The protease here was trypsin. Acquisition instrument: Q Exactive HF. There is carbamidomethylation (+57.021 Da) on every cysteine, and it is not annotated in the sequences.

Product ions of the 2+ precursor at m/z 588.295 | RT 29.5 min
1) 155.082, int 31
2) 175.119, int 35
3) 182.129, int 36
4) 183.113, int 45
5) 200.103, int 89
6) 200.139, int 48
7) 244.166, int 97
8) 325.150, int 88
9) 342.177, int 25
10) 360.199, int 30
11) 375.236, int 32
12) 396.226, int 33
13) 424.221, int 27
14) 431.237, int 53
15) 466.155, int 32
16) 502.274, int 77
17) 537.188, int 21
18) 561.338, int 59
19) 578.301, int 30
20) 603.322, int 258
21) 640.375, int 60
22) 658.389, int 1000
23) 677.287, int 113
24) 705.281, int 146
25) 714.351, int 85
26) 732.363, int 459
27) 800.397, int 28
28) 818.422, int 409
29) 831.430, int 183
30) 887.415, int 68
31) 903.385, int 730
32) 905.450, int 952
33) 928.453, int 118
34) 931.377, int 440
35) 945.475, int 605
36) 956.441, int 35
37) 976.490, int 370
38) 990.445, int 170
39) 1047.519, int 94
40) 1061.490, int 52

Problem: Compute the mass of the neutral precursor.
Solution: 1174.575 Da, which is the difference m/z − 1.00728 multiplied by 2.

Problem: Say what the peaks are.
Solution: 175.119 y1; 375.236 y3; 561.338 y5; 658.389 y6; 818.422 y7; 905.450 y8; 976.490 y9; 1047.519 y10; 200.103 b3; 640.375 y6-18

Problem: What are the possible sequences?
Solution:
1) GAAASCPSVTVR (0.99)
Likely interfering peptide: QVNVETAAGAGR (2+, m/z 586.80): 342.177 b3; 360.199 y4; 431.237 y5; 502.274 y6; 603.322 y7; 732.363 y8; 831.430 y9; 945.475 y10